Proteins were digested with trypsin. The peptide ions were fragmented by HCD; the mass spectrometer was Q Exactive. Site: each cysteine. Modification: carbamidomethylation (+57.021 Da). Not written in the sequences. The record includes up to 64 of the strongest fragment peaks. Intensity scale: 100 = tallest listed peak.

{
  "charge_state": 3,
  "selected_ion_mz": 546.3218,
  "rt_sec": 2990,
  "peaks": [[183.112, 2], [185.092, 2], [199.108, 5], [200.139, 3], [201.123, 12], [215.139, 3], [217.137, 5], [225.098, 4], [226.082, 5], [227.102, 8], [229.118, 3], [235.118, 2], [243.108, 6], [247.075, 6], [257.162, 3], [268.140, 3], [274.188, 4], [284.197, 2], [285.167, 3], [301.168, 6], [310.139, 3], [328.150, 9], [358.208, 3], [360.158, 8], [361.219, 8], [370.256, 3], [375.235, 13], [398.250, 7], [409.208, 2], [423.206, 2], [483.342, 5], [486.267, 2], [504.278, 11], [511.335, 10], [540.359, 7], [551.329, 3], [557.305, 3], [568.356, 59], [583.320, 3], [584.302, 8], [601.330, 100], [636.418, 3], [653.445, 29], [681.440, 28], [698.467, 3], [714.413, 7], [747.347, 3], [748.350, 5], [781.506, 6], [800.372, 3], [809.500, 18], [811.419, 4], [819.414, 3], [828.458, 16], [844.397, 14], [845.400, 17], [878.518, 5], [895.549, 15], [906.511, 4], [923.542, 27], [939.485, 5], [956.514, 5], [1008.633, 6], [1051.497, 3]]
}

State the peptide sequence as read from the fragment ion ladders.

At charge 3+, a precursor m/z of 546.3218 gives a neutral mass of 1635.944 Da.

y ladder as read from the C-terminus, with water plus a proton (19.018) as the base:
y2 274.188: +255.170 = tentatively R + V, order unknown
y3 375.235: +101.047 = T
y4 504.278: +129.043 = E
y5 601.330: +97.052 = P
y6 714.413: +113.083 = L/I
y7 828.458: +114.045 = N
y8 956.514: +128.056 = Q
Mass difference, last y ion to MH+: 680.44 = residues not identified by this step

The b series goes from the N-terminus, and its starting value is a proton (1.007):
b2 285.167: +284.160 = tentatively Q + R, order unknown
b3 398.250: +113.083 = L/I
b4 511.335: +113.085 = L/I
b5 568.356: +57.021 = G
b6 681.440: +113.084 = L/I
b7 809.500: +128.060 = Q
b8 923.542: +114.042 = N

Sequence with mass gaps: [284.160 Da]LLGLQNLPET[255.170 Da]. L stands for leucine or isoleucine, which have the same mass.

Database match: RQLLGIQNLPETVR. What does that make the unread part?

284.160 = RQ (calculated 284.160)
255.170 = VR (calculated 255.170)
The whole peptide comes to 1635.942 Da, against 1635.944 measured.

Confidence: almost certain
Assignments: 601.330 = y5, 568.356 = b5, 653.445 = a6, 681.440 = b6, 923.542 = b8, 809.500 = b7, 828.458 = y7, 895.549 = a8, 375.235 = y3, 201.123 = int(TV), 504.278 = y4, 511.335 = b4, 328.150 = int(PET), 584.302 = y5-NH3, 227.102 = int(PE), 714.413 = y6, 398.250 = b3, 540.359 = a5, 301.168 = y5^2, 781.506 = a7, 243.108 = int(QN), 483.342 = a4, 199.108 = int(PE-CO), 939.485 = y8-NH3, 956.514 = y8, 274.188 = y2, 906.511 = b8-NH3, 268.140 = b2-NH3, 370.256 = a3, 310.139 = int(PET-H2O), 358.208 = y3-NH3, 551.329 = b5-NH3, 583.320 = y5-H2O, 257.162 = y2-NH3, 285.167 = b2, 183.112 = int(TV-H2O), 486.267 = y4-H2O, 284.197 = int(LLG)